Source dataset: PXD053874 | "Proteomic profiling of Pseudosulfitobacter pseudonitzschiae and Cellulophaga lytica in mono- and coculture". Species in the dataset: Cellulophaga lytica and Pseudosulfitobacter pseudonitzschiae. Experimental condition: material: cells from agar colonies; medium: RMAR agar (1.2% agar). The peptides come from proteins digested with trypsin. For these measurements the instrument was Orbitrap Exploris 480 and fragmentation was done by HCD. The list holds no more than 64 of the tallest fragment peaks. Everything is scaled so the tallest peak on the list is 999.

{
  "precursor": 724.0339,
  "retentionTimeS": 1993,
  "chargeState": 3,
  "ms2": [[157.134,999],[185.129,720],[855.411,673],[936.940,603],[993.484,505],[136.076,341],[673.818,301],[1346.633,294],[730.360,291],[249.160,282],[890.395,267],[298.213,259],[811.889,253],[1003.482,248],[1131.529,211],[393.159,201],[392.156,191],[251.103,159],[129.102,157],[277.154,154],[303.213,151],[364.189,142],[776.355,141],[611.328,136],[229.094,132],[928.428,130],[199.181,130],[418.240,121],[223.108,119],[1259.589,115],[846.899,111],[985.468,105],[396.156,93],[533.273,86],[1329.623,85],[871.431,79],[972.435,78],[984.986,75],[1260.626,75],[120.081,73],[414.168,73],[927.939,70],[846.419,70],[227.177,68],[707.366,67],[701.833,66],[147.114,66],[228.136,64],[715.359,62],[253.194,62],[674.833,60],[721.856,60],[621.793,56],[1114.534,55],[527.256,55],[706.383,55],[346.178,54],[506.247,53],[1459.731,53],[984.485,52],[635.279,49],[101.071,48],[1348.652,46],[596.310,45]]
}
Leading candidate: AILYSYLSQQLNNEDDRK (0.99)
Mods: none
Formula: C94H148N26O33
Monoisotopic mass: 2169.0702 Da
Precursor mass error: +4.4 ppm
Share of listed intensity explained: 84%
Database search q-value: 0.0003
Protein: TonB-dependent receptor plug (Celly_2491, F0RI27)
Order taken from the database: A1-I2, N13-E14
Annotated peaks: 157.134 a2, 185.129 b2, 855.411 y14²⁺, 936.940 y15²⁺, 993.484 y16²⁺, 136.076 imm(Y), 673.818 y11²⁺, 1346.633 y11, 730.360 y12²⁺, 249.160 int LY-CO, 890.395 y7, 298.213 b3, 811.889 y13²⁺, 1003.482 y8, 1131.529 y9, 251.103 int YS, 129.102 y1-H2O, 277.154 int LY, 303.213 y2, 364.189 int LYS, 776.355 y6, 229.094 int NN, 928.428 y15-NH3²⁺, 199.181 int IL-CO, 418.240 y3, 223.108 int YS-CO, 1259.589 y10, 846.899 y14-NH3²⁺, 985.468 y8-H2O, 396.156 int YSY-H2O, 533.273 y4, 984.986 y16-H2O²⁺ isotope, 414.168 int YSY, 927.939 y15-H2O²⁺, 227.177 int IL, 147.114 y1, 228.136 int LN, 721.856 y12-NH3²⁺, 621.793 y10-NH3²⁺, 346.178 int LYS-H2O, 1459.731 y12, 984.485 y16-H2O²⁺, 101.071 imm(Q)